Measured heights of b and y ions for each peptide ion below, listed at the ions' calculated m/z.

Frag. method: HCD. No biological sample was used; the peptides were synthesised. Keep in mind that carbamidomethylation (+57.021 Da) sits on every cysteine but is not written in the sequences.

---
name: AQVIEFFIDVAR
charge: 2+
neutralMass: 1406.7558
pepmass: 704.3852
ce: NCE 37
ions:
- [175.1190, 1362, "y1"]
- [200.1030, 9999, "b2"]
- [246.1561, 553, "y2"]
- [299.1714, 2912, "b3"]
- [345.2245, 3247, "y3"]
- [412.2554, 189, "b4"]
- [460.2514, 862, "y4"]
- [541.2980, 48, "b5"]
- [573.3355, 864, "y5"]
- [720.4039, 1888, "y6"]
- [867.4723, 3540, "y7"]
- [996.5149, 4299, "y8"]
- [1109.5990, 4602, "y9"]
- [1208.6674, 2907, "y10"]

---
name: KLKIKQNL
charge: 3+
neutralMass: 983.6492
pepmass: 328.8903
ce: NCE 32
ions:
- [132.1019, 6454, "y1"]
- [242.1863, 9999, "b2"]
- [246.1448, 201, "y2"]
- [306.2338, 1472, "b5^2"]
- [370.2813, 1903, "b3"]
- [372.2423, 277, "y6^2"]
- [374.2034, 240, "y3"]
- [427.2845, 269, "b7^2"]
- [428.7844, 271, "y7^2"]
- [483.3653, 2100, "b4"]
- [502.2984, 1234, "y4"]
- [615.3824, 532, "y5"]
- [739.5189, 356, "b6"]
- [743.4774, 326, "y6"]

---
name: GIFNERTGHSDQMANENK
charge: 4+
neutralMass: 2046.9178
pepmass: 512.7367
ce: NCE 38
ions:
- [147.1128, 4704, "y1"]
- [171.1128, 3662, "b2"]
- [261.1557, 8002, "y2"]
- [390.1983, 1423, "y3"]
- [504.2412, 5078, "y4"]
- [506.7516, 428, "b9^2"]
- [550.2676, 320, "b10^2"]
- [575.2784, 7265, "y5"]
- [587.2513, 9999, "y10^2"]
- [607.7811, 2296, "b11^2"]
- [626.6113, 826, "y16^3"]
- [671.8104, 1826, "b12^2"]
- [706.3188, 4148, "y6"]
- [834.3774, 1163, "y7"]
- [865.8792, 326, "y15^2"]
- [949.4044, 539, "y8"]
- [1036.4364, 1099, "y9"]
- [1173.4954, 369, "y10"]

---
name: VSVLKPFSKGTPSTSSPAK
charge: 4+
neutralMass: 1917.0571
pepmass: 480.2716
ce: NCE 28
ions:
- [147.1128, 1865, "y1"]
- [187.1077, 3020, "b2"]
- [315.2027, 1505, "y3"]
- [383.2033, 238, "y12^3"]
- [387.7032, 1421, "y8^2"]
- [402.2347, 997, "y4"]
- [432.2261, 310, "y13^3"]
- [489.2667, 1817, "y5"]
- [507.2754, 889, "y15^3"]
- [544.9700, 434, "y16^3"]
- [574.3013, 967, "y12^2"]
- [577.9929, 2707, "y17^3"]
- [590.3144, 1643, "y6"]
- [591.3245, 754, "b18^3"]
- [607.0035, 9999, "y18^3"]
- [677.3464, 718, "y7"]
- [696.3619, 4733, "y14^2"]
- [760.4094, 886, "y15^2"]
- [774.3992, 1599, "y8"]
- [816.9514, 534, "y16^2"]
- [932.4683, 534, "y10"]

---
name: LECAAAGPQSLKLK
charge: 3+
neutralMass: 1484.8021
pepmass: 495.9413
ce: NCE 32
ions:
- [147.1128, 2737, "y1"]
- [243.1339, 6513, "b2"]
- [260.1969, 2644, "y2"]
- [388.2918, 2624, "y3"]
- [403.1646, 1815, "b3"]
- [407.2633, 4475, "y7^2"]
- [435.7740, 4838, "y8^2"]
- [471.2926, 3159, "y9^2"]
- [474.2017, 575, "b4"]
- [501.3759, 1675, "y4"]
- [506.8111, 3098, "y10^2"]
- [542.3297, 3071, "y11^2"]
- [545.2388, 1398, "b5"]
- [588.4079, 6122, "y5"]
- [622.3450, 4382, "y12^2"]
- [673.2974, 942, "b7"]
- [686.8663, 1434, "y13^2"]
- [716.4665, 2007, "y6"]
- [813.5193, 5712, "y7"]
- [870.5407, 9999, "y8"]
- [941.5778, 7323, "y9"]
- [1012.6149, 6122, "y10"]
- [1083.6521, 1972, "y11"]

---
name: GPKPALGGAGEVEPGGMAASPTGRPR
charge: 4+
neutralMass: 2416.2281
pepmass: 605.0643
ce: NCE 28
ions:
- [155.0815, 157, "b2"]
- [175.1190, 81, "y1"]
- [282.6788, 17, "b6^2"]
- [283.1765, 444, "b3"]
- [311.1896, 69, "b7^2"]
- [339.7003, 243, "b8^2"]
- [342.2010, 38, "y6^2"]
- [348.5187, 28, "y10^3"]
- [375.2189, 275, "b9^2"]
- [380.2292, 18, "b4"]
- [385.7170, 96, "y7^2"]
- [403.7296, 244, "b10^2"]
- [418.8839, 4013, "y13^3"]
- [421.2356, 326, "y8^2"]
- [451.2664, 220, "b5"]
- [456.7541, 667, "y9^2"]
- [468.2509, 832, "b11^2"]
- [494.9209, 23, "y15^3"]
- [517.7851, 399, "b12^2"]
- [522.2744, 148, "y10^2"]
- [550.7851, 359, "y11^2"]
- [556.9423, 21, "y17^3"]
- [564.3504, 456, "b6"]
- [579.2958, 873, "y12^2"]
- [580.6213, 32, "y18^3"]
- [582.3064, 427, "b13^2"]
- [599.6285, 55, "y19^3"]
- [618.6356, 32, "y20^3"]
- [621.3719, 243, "b7"]
- [627.8222, 9999, "y13^2"]
- [630.8328, 42, "b14^2"]
- [678.3933, 618, "b8"]
- [692.3435, 2391, "y14^2"]
- [712.3602, 61, "y23^3"]
- [741.8777, 1726, "y15^2"]
- [749.4304, 529, "b9"]
- [824.4116, 20, "b19^2"]
- [834.9097, 806, "y17^2"]
- [870.4283, 51, "y18^2"]
- [898.9390, 45, "y19^2"]
- [927.4498, 54, "y20^2"]
- [935.4945, 688, "b11"]
- [1034.5629, 211, "b12"]
- [1163.6055, 380, "b13"]

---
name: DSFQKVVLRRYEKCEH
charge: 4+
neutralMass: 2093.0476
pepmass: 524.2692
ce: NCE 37
ions:
- [156.0768, 9999, "y1"]
- [203.0663, 990, "b2"]
- [285.1194, 309, "y2"]
- [445.1500, 295, "y3"]
- [463.9067, 356, "y10^3"]
- [496.9295, 816, "y11^3"]
- [539.6278, 3176, "y12^3"]
- [573.2449, 174, "y4"]
- [582.3140, 3955, "y13^3"]
- [631.3369, 3320, "y14^3"]
- [647.0000, 184, "b15^3"]
- [660.3475, 823, "y15^3"]
- [695.3564, 276, "y10^2"]
- [744.8906, 801, "y11^2"]
- [808.9381, 866, "y12^2"]
- [872.9674, 246, "y13^2"]